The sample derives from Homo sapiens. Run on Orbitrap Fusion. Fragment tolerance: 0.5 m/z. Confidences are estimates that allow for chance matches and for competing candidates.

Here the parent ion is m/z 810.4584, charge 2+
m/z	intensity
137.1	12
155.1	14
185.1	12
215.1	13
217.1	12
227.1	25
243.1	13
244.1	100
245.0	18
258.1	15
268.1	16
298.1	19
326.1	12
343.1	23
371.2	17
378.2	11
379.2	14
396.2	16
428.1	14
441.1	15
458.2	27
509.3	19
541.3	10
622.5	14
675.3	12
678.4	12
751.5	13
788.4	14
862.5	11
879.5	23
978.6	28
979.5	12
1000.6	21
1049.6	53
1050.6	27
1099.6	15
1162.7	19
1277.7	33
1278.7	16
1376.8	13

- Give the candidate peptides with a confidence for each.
  DQVDIAVQELLQLK[+8.0142] (prob. 99%)

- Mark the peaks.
  137.1 y1-H2O, 155.1 y1, 227.1 b2-NH3, 244.1 b2, 268.1 y2, 326.1 b3-NH3, 343.1 b3, 378.2 y3-H2O, 379.2 y3-NH3, 396.2 y3, 441.1 b4-NH3, 458.2 b4, 509.3 y4, 622.5 y5, 751.5 y6, 862.5 y7-NH3, 879.5 y7, 978.6 y8, 979.5 y8 iso1, 1049.6 y9, 1050.6 y9 iso1, 1162.7 y10, 1277.7 y11, 1278.7 y11 iso1, 1376.8 y12

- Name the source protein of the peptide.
  Bifunctional glutamate/proline--tRNA ligase (EPRS1, P07814), residues 926 to 939.

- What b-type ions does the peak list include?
  b2, b3 and b4.

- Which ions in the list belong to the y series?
  y1, y2, y3, y4, y5, y6, y7, y8, y9, y10, y11 and y12.